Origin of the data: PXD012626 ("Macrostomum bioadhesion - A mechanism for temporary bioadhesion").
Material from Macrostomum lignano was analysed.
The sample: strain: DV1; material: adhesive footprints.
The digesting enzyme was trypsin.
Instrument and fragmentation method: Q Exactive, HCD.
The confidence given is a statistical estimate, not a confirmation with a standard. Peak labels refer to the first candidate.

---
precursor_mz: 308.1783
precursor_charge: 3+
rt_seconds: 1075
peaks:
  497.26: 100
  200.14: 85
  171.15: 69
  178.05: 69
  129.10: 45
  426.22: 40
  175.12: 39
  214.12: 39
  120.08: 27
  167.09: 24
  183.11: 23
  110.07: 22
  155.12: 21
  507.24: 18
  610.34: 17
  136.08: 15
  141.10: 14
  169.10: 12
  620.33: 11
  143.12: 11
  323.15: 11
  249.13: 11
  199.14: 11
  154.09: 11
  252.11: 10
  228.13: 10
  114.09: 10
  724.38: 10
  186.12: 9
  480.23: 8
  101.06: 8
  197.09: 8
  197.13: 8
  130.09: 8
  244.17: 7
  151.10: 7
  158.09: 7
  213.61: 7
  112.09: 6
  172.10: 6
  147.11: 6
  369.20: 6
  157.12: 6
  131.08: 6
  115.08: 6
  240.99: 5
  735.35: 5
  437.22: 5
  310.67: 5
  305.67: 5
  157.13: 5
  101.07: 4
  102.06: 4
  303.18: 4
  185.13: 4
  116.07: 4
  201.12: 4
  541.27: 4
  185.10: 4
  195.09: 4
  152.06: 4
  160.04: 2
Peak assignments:
175.12,y1 +R
369.20,y2 +H(+57.02)
185.10,y2++
426.22,y3 +G
213.61,y3++
497.26,y4 +A
249.13,y4++
610.34,y5 +I
305.67,y5++
724.38,y6 +N
199.14,b2 +VV
158.09,y1-NH3
480.23,y4-NH3
171.15,a2
323.15,int(AGH(+57.02))
110.07,immonium H
112.09,immonium R-NH3
Sequence: VVNIAGH(+57.02)R, high
Modifications: carbamidomethylation on H7
Formula: C39H67N15O11
Monoisotopic mass: 921.5144 Da
Precursor mass error: -1.5 ppm
Explained intensity: 38%
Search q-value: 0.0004